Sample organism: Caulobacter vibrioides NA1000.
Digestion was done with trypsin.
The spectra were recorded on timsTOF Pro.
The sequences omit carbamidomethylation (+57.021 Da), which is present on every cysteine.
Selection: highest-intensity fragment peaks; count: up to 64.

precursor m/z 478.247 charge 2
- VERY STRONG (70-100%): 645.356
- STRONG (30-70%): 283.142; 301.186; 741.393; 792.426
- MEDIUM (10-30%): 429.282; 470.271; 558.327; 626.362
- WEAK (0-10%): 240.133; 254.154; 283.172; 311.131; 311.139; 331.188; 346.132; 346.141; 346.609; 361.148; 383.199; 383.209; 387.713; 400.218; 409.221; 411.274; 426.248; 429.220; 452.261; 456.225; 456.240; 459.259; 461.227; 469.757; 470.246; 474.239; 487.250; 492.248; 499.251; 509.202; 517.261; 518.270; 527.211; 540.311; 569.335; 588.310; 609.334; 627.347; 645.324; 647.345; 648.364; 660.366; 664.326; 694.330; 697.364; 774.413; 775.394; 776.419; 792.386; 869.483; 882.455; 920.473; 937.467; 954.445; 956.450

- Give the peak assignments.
  283.142 a2; 301.186 y3; 311.139 b2; 387.713 y7-H2O²⁺; 411.274 y4-H2O; 429.282 y4; 492.248 int. FSEK; 509.202 b4-H2O; 527.211 b4; 540.311 y5-H2O; 558.327 y5; 627.347 y6-H2O; 645.356 y6; 774.413 y7-H2O; 775.394 y7-NH3; 792.426 y7

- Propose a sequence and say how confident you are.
  YFSEKPGK
Conf.: secure, 99%
Close rivals: nothing close
Another precursor seems to contribute: SKDGVPTPR, 2+, precursor 478.76. Ions: 470.271 y4; 487.250 b5; 626.362 y6; 741.393 y7; 869.483 y8